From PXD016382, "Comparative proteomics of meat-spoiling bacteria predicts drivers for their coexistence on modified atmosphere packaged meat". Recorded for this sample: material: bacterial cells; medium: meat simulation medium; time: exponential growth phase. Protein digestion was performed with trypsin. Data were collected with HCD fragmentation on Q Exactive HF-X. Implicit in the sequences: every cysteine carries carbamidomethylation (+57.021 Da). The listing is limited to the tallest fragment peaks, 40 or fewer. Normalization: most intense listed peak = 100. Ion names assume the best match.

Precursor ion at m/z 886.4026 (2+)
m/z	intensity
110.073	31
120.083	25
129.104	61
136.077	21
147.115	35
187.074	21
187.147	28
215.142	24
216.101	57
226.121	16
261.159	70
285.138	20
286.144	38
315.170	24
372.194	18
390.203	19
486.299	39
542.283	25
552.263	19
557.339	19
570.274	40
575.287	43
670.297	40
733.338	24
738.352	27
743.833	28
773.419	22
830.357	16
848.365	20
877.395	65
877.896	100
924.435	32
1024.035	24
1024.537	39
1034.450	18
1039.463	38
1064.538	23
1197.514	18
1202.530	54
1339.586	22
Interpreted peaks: 110.073 is imm(H) | 120.083 is imm(F) | 129.104 is y1-18 | 136.077 is imm(Y) | 147.115 is y1 | 187.074 is b2 | 261.159 is y2 | 285.138 is int FH | 286.144 is b3 | 372.194 is y3-18 | 390.203 is y3 | 542.283 is a5 | 552.263 is b5-18 | 570.274 is b5 | 575.287 is y5 | 670.297 is y10^2 | 733.338 is b6 | 738.352 is y6 | 743.833 is y11^2 | 830.357 is b7-18 | 848.365 is b7 | 877.395 is prec-18^2 | 877.896 is prec-17^2 | 924.435 is y7 | 1034.450 is b8 | 1039.463 is y8 | 1197.514 is b9 | 1202.530 is y9 | 1339.586 is y10
Possible identities:
1. EGVFHYDWYGQENK (prob. 0.99)
Modified residues: none | Formula: C82H106N20O25 | Calculated monoisotopic mass: 1770.7638 Da | Precursor mass error: +15.1 ppm | Cleavages seen: 11 of 13 | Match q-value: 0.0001 | Protein match: 6-phosphogluconate dehydrogenase, decarboxylating (gndA, A0AAW9K7Q2) | Location: 462-475 | Species: Carnobacterium maltaromaticum | Stretches of unproven order: E1-G2, G10-Q11